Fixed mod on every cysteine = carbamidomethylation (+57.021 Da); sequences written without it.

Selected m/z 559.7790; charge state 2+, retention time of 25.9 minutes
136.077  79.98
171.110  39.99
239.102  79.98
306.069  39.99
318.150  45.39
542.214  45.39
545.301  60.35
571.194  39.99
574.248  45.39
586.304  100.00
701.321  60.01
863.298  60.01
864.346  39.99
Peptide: GLQVFSFTYG - 0.90
Mods: none
Precursor mass error: -0.9 ppm
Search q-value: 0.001
Interpreted peaks: 136.077 -> imm(Y) | 239.102 -> y2 | 545.301 -> b5 | 574.248 -> y5 | 171.110 -> b2

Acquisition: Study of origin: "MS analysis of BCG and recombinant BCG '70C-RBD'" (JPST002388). Proteins were subjected to digestion with trypsin. Instrument = TripleTOF 5600.